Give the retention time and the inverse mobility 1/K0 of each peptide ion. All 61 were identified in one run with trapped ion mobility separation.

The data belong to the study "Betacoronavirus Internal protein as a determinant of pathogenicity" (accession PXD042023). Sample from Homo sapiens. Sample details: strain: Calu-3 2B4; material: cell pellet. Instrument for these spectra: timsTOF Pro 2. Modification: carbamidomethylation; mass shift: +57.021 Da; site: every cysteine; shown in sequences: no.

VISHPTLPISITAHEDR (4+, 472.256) RT 31.7 min; 1/K0 = 0.855
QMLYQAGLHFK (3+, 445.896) RT 31.4 min; 1/K0 = 0.786
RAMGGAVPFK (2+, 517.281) RT 17.5 min; 1/K0 = 0.852
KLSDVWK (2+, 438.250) RT 18.6 min; 1/K0 = 0.785
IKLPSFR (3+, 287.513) RT 28.0 min; 1/K0 = 0.682
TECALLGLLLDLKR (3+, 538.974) RT 51.0 min; 1/K0 = 0.870
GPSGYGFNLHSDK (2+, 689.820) RT 21.8 min; 1/K0 = 0.994
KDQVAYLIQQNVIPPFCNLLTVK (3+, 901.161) RT 51.9 min; 1/K0 = 1.024
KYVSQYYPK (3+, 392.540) RT 15.4 min; 1/K0 = 0.754
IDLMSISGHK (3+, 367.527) RT 29.1 min; 1/K0 = 0.712
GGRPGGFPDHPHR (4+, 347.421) RT 9.7 min; 1/K0 = 0.738
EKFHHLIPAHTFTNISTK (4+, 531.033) RT 24.2 min; 1/K0 = 0.864
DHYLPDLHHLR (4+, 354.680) RT 25.2 min; 1/K0 = 0.686
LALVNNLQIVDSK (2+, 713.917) RT 41.2 min; 1/K0 = 1.028
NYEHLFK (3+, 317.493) RT 18.8 min; 1/K0 = 0.698
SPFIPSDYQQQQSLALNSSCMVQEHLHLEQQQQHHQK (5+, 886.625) RT 38.9 min; 1/K0 = 1.052
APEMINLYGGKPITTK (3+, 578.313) RT 33.5 min; 1/K0 = 0.912
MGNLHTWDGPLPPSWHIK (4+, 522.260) RT 39.2 min; 1/K0 = 0.835
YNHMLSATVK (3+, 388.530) RT 16.0 min; 1/K0 = 0.760
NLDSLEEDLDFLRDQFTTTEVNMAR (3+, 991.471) RT 55.1 min; 1/K0 = 1.039
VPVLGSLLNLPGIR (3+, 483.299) RT 52.3 min; 1/K0 = 0.844
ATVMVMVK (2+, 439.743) RT 25.6 min; 1/K0 = 0.800
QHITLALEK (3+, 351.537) RT 21.1 min; 1/K0 = 0.747
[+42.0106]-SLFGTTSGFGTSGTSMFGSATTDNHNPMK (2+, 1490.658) RT 48.5 min; 1/K0 = 1.431
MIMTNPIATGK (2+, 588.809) RT 30.5 min; 1/K0 = 0.913
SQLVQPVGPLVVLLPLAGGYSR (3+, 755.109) RT 56.3 min; 1/K0 = 1.065
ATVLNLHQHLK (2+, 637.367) RT 17.8 min; 1/K0 = 0.970
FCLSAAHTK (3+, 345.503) RT 14.9 min; 1/K0 = 0.708
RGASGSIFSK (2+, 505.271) RT 11.1 min; 1/K0 = 0.828
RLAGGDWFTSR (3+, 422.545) RT 27.9 min; 1/K0 = 0.722
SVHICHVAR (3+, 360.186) RT 7.4 min; 1/K0 = 0.720
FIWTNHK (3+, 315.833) RT 18.3 min; 1/K0 = 0.675
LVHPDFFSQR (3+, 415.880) RT 29.7 min; 1/K0 = 0.736
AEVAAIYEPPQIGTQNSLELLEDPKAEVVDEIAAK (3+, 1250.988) RT 50.2 min; 1/K0 = 1.233
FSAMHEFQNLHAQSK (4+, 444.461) RT 24.9 min; 1/K0 = 0.810
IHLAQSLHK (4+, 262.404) RT 12.0 min; 1/K0 = 0.659
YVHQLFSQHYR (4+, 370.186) RT 18.4 min; 1/K0 = 0.735
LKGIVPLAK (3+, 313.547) RT 23.0 min; 1/K0 = 0.717
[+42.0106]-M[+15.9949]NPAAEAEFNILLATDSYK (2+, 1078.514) RT 54.0 min; 1/K0 = 1.294
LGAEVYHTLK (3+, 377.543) RT 20.9 min; 1/K0 = 0.745
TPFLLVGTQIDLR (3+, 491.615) RT 48.3 min; 1/K0 = 0.844
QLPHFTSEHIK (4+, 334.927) RT 19.3 min; 1/K0 = 0.706
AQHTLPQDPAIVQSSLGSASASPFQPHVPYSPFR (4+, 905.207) RT 44.1 min; 1/K0 = 1.086
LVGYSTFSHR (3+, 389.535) RT 21.3 min; 1/K0 = 0.734
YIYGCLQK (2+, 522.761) RT 23.1 min; 1/K0 = 0.855
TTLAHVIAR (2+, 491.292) RT 17.1 min; 1/K0 = 0.846
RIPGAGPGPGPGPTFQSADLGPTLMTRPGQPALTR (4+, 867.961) RT 40.0 min; 1/K0 = 1.060
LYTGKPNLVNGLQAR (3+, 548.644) RT 28.1 min; 1/K0 = 0.857
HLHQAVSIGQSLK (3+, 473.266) RT 17.2 min; 1/K0 = 0.839
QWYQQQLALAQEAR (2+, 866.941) RT 37.5 min; 1/K0 = 1.100
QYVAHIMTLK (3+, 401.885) RT 26.0 min; 1/K0 = 0.792
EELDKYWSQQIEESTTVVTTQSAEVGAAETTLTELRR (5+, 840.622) RT 50.6 min; 1/K0 = 1.101
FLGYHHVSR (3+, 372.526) RT 12.0 min; 1/K0 = 0.727
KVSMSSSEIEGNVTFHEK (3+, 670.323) RT 24.9 min; 1/K0 = 0.959
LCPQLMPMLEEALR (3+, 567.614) RT 51.1 min; 1/K0 = 0.854
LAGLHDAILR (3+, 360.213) RT 27.6 min; 1/K0 = 0.743
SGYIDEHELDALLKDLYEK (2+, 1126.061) RT 49.9 min; 1/K0 = 1.321
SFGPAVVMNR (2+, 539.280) RT 30.4 min; 1/K0 = 0.891
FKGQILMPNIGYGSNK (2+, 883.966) RT 36.1 min; 1/K0 = 1.115
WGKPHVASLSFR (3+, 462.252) RT 25.5 min; 1/K0 = 0.843
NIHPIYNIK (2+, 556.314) RT 21.7 min; 1/K0 = 0.898